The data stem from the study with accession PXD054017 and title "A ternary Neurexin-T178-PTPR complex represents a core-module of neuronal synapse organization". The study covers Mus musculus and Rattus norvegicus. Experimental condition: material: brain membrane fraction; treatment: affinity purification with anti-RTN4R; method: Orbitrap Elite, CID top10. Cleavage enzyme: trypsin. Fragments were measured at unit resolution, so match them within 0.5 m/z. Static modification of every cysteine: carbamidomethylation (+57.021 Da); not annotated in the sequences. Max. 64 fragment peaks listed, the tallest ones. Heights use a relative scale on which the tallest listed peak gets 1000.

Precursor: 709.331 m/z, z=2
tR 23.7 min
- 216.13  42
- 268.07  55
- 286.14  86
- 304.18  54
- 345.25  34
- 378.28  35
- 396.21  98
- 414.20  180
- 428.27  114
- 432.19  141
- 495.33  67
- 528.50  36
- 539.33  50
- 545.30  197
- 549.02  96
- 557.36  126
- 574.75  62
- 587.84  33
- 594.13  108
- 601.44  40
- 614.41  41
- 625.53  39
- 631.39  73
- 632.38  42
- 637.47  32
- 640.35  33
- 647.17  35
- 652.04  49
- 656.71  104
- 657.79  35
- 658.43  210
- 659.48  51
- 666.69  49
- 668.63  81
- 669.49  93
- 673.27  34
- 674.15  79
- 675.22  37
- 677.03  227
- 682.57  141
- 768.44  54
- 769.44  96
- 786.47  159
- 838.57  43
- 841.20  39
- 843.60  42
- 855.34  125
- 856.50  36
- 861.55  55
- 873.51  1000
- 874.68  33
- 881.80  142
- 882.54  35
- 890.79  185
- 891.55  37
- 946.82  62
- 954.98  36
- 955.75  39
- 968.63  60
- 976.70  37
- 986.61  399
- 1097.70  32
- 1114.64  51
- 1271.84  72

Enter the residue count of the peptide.
13 residues.

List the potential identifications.
* [+27.9949]-STSQLSQTESGHK	very likely

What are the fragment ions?
286.14	b_3-H2O+
304.18	b_3+
414.20	b_4-H2O+
428.27	y_4+
432.19	b_4+
539.33	y_5-H2O+
545.30	b_5+
549.02	y_10-H2O++
557.36	y_5+
601.44	y_11++
614.41	b_6-H2O+
632.38	b_6+
640.35	y_6-H2O+
652.04	y_12++
658.43	y_6+
659.48	y_6+ iso1
768.44	y_7-H2O+
769.44	y_7-NH3+
786.47	y_7+
843.60	b_8-H2O+
861.55	b_8+
873.51	y_8+
874.68	y_8+ iso1
968.63	y_9-H2O+
986.61	y_9+
1097.70	y_10-NH3+
1114.64	y_10+

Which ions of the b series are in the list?
b3, b4, b5, b6 and b8.

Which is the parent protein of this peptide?
Regulating synaptic membrane exocytosis protein 1 (Rims1, Q99NE5, Mus musculus), residues 1219 to 1231; it is shared, with other genes numbering 1.